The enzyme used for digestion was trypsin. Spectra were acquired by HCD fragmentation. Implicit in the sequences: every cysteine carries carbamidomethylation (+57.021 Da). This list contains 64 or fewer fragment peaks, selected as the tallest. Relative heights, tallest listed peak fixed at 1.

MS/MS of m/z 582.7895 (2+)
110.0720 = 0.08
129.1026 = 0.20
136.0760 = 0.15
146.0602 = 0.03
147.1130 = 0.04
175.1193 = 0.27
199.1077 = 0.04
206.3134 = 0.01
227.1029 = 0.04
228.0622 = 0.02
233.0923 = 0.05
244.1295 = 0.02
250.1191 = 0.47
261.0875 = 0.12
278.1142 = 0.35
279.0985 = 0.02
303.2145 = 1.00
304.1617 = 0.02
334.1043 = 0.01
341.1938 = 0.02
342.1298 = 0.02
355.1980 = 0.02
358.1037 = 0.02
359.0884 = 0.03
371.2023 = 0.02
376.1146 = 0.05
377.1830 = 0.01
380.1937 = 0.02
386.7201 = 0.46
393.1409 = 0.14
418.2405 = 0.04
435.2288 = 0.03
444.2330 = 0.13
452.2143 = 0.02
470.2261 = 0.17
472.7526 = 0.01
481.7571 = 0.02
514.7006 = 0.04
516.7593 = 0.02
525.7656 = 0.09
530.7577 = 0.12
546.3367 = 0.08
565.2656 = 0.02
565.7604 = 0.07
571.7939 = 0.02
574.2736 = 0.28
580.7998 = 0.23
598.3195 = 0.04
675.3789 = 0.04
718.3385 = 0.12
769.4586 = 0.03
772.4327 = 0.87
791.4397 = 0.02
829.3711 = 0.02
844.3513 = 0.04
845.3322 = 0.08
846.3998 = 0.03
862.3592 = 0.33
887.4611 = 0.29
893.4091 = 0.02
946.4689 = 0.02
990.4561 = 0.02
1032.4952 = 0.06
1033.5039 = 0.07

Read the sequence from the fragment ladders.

With m/z 582.7895 and charge 2+, the precursor has a neutral mass of 1163.564 Da.

Start at 19.018 (water plus a proton) and follow the y series from the C-terminus:
y1 175.1193: +156.1015 = R
y2 303.2145: +128.0952 = K
y3 418.2405: +115.0260 = D
y4 546.3367: +128.0962 = K
y5 675.3789: +129.0422 = a gap consistent with E
y6 772.4327: +97.0538 = P
y7 887.4611: +115.0284 = D
How far from the last y ion to MH+? 277.11 = a gap, perhaps N + Y

The b-ion series, read from the N-terminus, with a start of 1.007 (one proton):
b2 278.1142: +277.1069 = a gap, perhaps N + Y
b3 393.1409: +115.0267 = D
b? 862.3592: +469.2183 = residues not identified by this step
b? 990.4561: +128.0969 = K
Mass difference, last b ion to MH+ minus H2O: 156.11 = R

Reading, N- to C-terminus: [277.1069]DP[129.0422]KDKR (unresolved stretches are given as masses).

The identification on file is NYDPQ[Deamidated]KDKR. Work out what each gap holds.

NY accounts for the 277.1069 gap (calc. 277.106).
Q[Deamidated] accounts for the 129.0422 gap (calc. 129.043).
Peptide mass: 1163.557 Da (calculated).

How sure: 99%
Ion assignments: Y immonium 136.0760, y1 175.1193, PQ[Deamidated]-CO internal 199.1077, PQ[Deamidated] internal 227.1029, KD internal 244.1295, a2 250.1191, b2-NH3 261.0875, b2 278.1142, YD internal 279.0985, y2 303.2145, DPQ[Deamidated] internal 342.1298, PQ[Deamidated]K internal 355.1980, b3-NH3 376.1146, y6 2+ 386.7201, b3 393.1409, y3 418.2405, y7-H2O 2+ 435.2288, y7 2+ 444.2330, DPQ[Deamidated]K internal 470.2261, y8-H2O 2+ 516.7593, y8 2+ 525.7656, y4 546.3367, precursor-NH3 2+ 574.2736, PQ[Deamidated]KDK internal 598.3195, y5 675.3789, y6 772.4327, b7-H2O 844.3513, b7-NH3 845.3322, b7 862.3592, y7 887.4611, b8 990.4561, y8-NH3 1033.5039